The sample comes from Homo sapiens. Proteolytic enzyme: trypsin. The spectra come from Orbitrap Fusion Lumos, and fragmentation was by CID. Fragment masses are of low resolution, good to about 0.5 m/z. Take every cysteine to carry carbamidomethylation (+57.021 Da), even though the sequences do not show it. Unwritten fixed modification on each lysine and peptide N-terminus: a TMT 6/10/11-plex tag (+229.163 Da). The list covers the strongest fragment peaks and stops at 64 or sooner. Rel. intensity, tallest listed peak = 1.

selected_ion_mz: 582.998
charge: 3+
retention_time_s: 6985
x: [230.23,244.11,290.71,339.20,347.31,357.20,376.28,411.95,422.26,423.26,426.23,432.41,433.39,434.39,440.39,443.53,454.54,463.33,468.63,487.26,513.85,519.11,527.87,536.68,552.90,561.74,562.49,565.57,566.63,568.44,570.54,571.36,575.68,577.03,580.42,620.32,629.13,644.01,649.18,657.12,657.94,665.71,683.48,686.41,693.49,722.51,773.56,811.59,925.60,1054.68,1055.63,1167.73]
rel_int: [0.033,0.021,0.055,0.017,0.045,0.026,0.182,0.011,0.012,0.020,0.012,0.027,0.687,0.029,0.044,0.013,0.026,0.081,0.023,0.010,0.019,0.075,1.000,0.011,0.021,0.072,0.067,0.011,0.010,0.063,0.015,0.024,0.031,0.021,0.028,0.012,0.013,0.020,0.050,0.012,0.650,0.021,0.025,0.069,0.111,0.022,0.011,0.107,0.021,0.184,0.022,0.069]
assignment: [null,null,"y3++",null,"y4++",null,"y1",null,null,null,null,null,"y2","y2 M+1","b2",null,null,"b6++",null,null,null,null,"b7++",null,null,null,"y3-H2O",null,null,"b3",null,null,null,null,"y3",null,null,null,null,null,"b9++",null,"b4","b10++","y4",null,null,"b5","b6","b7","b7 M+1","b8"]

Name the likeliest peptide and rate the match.
PLQDQNELFGK
Certainty: 0.99

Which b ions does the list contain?
b2, b3, b4, b5, b6, b7, b8, b9 and b10.

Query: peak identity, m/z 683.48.
m/z 683.48 is due to b4, that is, the first 4 residues (PLQD), charge 1+.

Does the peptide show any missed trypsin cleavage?
Missed sites: 0.